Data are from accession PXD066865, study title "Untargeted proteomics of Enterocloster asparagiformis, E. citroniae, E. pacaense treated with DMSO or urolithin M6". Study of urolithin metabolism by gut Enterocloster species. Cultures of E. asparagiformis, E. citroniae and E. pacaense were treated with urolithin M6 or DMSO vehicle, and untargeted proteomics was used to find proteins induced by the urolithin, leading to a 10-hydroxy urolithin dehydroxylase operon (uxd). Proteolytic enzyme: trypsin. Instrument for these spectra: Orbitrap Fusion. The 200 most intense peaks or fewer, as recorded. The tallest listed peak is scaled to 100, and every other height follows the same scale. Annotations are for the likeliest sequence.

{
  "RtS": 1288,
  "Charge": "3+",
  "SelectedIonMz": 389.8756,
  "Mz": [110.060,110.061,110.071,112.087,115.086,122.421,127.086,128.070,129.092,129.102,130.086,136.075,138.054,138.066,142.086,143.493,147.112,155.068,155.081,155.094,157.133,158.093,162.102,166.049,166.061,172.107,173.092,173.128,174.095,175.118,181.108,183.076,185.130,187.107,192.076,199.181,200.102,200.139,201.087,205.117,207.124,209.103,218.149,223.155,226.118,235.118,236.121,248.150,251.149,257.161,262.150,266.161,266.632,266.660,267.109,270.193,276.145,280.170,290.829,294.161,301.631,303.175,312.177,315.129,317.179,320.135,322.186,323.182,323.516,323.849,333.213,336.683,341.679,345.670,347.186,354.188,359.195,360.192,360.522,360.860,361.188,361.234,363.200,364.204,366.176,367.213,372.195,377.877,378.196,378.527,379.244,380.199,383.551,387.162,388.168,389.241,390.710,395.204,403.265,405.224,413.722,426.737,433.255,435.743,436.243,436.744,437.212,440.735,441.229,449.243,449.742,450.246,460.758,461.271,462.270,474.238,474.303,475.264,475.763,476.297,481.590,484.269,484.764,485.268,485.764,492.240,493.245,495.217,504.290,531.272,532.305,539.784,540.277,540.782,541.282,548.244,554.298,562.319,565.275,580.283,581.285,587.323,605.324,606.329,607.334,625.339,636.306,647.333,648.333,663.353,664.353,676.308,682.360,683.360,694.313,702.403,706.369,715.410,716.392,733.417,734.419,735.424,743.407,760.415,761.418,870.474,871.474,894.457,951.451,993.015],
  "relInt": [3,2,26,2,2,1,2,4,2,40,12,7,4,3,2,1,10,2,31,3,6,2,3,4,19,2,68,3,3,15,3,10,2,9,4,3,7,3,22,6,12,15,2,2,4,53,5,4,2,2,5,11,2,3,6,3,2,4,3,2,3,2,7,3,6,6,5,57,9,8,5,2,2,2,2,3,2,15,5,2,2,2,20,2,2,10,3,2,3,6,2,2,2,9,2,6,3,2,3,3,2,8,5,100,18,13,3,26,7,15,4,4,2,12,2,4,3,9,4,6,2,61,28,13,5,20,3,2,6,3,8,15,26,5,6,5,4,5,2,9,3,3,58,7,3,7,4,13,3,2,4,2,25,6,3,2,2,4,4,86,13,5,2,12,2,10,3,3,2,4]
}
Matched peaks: {"175.118": "y1", "262.150": "y2", "363.200": "y3", "492.240": "y4", "605.324": "y5", "733.417": "y6", "367.213": "y6^2+", "870.474": "y7", "435.743": "y7^2+", "290.829": "y7^3+", "484.269": "y8^2+", "323.182": "y8^3+", "201.087": "b2", "158.093": "y1-17", "294.161": "y5-18^2+", "715.410": "y6-18", "716.392": "y6-17", "426.737": "y7-18^2+", "475.264": "y8-18^2+", "539.784": "y9-18^2+", "540.277": "y9-17^2+", "183.076": "b2-18", "173.092": "a2", "207.124": "int. PH-28", "235.118": "int. PH", "266.161": "int. HK", "379.244": "int. HKL", "476.297": "int. PHKL", "110.071": "imm H", "112.087": "imm R-17", "174.095": "a2 iso1", "236.121": "int. PH iso1", "323.516": "y8^3+ iso1", "323.849": "y8^3+ iso2", "364.204": "y3 iso1", "436.243": "y7^2+ iso1", "436.744": "y7^2+ iso2", "475.763": "y8-18^2+ iso1", "493.245": "y4 iso1", "540.782": "y9-17^2+ iso1", "541.282": "y9-17^2+ iso2", "606.329": "y5 iso1", "607.334": "y5 iso2", "734.419": "y6 iso1", "735.424": "y6 iso2", "871.474": "y7 iso1"}
Putative peptide: AEPHKLETSR
P(correct): 0.99
PTMs: none
Formula: C49H82N16O17
Theoretical neutral mass: 1166.6044 Da
Cleavages seen: 8 of 9
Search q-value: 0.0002
Organism: Enterocloster citroniae
Neutral mass: 1166.605 Da
Stretches of unproven order: A1-E2